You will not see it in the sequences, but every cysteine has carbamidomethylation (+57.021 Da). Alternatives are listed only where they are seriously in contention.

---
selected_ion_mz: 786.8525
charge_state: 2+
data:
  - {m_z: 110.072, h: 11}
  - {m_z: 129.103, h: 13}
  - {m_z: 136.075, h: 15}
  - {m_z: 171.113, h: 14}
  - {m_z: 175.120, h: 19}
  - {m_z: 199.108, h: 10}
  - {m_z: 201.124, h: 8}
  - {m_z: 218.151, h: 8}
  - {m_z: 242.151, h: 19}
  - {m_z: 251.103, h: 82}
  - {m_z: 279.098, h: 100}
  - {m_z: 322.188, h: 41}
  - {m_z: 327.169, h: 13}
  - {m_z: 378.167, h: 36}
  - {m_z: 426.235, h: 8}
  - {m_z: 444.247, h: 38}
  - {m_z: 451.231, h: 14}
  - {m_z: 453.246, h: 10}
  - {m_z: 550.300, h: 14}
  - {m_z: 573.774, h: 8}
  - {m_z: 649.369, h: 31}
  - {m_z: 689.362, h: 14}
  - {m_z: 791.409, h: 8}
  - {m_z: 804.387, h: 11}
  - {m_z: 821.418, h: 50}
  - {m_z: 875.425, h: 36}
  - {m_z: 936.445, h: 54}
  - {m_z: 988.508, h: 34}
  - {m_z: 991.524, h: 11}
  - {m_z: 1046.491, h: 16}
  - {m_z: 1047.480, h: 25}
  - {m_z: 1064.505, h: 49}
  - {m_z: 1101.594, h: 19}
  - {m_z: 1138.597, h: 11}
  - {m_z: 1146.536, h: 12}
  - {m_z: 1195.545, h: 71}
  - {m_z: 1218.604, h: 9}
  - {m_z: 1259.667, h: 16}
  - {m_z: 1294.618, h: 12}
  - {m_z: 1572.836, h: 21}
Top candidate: DYVMQDGDVVEFR, very high
Elemental formula: C68H101N17O24S
Calculated mass: 1571.6926 Da
Precursor error: -1.4 ppm
Explained intensity: 65%
Bonds covered: 10 of 12
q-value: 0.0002
Organism: Streptomyces rimosus
Measured neutral mass: 1571.690 Da
Annotation:
- 279.098: b2
- 251.103: a2
- 1195.545: y10
- 936.445: y8
- 821.418: y7
- 1064.505: y9
- 322.188: y2
- 378.167: b3
- 649.369: y5
- 1047.480: y9-NH3
- 175.120: y1
- 1046.491: y9-H2O
- 136.075: imm(Y)
- 451.231: y3
- 550.300: y4
- 1294.618: y11
- 804.387: y7-NH3

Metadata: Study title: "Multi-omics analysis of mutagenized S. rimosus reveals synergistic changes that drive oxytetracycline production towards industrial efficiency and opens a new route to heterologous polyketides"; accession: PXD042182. Origin (species): Streptomyces rimosus subsp. rimosus. Multi-omics comparison of wild-type Streptomyces rimosus with a classical-mutagenesis oxytetracycline hyperproducer, and a derivative in which the oxytetracycline cluster was deleted, grown in mannitol minimal medium. Label-free proteomes were taken during the oxytetracycline production phase (24 h) in biological triplicates. The runs here are MaxQuant peak-list partitions that each contain spectra from all samples. Experimental condition: material: cells. Enzyme: trypsin. Acquired on Q Exactive HF. Fragment m/z values are singly charged equivalents where a charge could be assigned, and as recorded otherwise.